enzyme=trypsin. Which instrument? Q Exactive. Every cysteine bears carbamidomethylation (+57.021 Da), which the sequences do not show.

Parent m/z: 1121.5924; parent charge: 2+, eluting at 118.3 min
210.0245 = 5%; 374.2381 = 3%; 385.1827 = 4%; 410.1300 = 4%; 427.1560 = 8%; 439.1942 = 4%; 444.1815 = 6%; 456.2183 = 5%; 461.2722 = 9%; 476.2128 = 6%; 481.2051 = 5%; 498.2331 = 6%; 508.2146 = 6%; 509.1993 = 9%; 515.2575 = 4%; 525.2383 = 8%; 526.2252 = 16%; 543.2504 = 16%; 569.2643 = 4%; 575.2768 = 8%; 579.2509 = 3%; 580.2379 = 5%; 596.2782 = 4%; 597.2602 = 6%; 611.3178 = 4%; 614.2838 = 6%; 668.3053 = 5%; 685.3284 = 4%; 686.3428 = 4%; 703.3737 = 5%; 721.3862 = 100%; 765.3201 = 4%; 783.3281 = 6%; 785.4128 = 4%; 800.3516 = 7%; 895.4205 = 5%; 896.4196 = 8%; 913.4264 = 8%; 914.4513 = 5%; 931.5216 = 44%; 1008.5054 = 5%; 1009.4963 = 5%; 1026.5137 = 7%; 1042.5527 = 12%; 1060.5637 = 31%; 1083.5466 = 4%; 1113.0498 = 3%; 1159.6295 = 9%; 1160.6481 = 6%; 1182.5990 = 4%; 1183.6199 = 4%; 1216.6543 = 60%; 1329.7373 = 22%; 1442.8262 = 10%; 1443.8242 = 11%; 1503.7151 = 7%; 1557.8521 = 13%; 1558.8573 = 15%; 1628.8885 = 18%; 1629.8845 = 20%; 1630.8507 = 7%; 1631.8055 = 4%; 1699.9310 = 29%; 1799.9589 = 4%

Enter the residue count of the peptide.
A total of 22 residues.

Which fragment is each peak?
y3 374.24; int(GNNV) 385.18; b5-NH3 427.16; b5 444.18; y4 461.27; int(PYSQ) 476.21; a6 515.26; b6-H2O 525.24; b6-NH3 526.23; b6 543.25; int(PYSQV) 575.28; b7-H2O 596.28; b7-NH3 597.26; b7 614.28; b8-NH3 668.31; b8 685.33; y6-H2O 703.37; y6 721.39; b9-NH3 783.33; b9 800.35; b10-H2O 895.42; b10-NH3 896.42; b10 913.43; y8 931.52; b11-H2O 1008.51; b11-NH3 1009.50; b11 1026.51; y20 2+ 1042.55; y9 1060.56; b12 1083.55; y10 1159.63; b13 1182.60; y11 1216.65; y12 1329.74; y13 1442.83; y13 isotope 1443.82; y14 1557.85; y14 isotope 1558.86; y15 1628.89; y15 isotope 1629.88; y16 1699.93

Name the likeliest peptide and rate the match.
{"SAGNNVAADLLGVEPIPYSQVK": 0.99}

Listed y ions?
y3, y4, y6, y8, y9, y10, y11, y12, y13, y14, y15, y16 and y20.

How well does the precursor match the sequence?
The m/z should be 1121.5893 in theory, so the error is +2.7 ppm.